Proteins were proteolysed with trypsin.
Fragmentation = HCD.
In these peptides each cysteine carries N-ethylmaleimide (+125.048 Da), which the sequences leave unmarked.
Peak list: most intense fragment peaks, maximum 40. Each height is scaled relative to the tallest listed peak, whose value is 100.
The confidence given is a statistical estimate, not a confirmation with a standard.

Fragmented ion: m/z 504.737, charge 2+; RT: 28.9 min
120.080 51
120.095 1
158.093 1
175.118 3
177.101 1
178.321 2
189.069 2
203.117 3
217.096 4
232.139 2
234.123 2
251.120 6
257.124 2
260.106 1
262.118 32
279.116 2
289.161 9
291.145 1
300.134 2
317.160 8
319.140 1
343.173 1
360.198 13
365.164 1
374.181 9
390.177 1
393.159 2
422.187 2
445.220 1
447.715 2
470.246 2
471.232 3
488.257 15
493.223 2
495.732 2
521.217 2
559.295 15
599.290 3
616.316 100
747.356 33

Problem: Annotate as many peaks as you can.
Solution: y1 +R (175.12); y2 +G (232.14); y3 +G (289.16); y4 +A (360.20); y5 +Q (488.26); y6 +A (559.30); y7 +G (616.32); y8 +M (747.36); y8^2+ (374.18); y9^2+ +F (447.72); b3 +GGF (262.12); b4 +M (393.16); b6 +GA (521.22); y1-NH3 (158.09); y4-NH3 (343.17); y5-NH3 (471.23); y7-NH3 (599.29); a3 (234.12); a4 (365.16); a6 (493.22); precursor-H2O^2+ (495.73); internal-MG (189.07); internal-FM-CO (251.12); internal-GAQ (257.12); internal-MGA (260.11); internal-FM (279.12); imm(F) (120.08)

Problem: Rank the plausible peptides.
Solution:
1. GGFMGAQAGGR: secure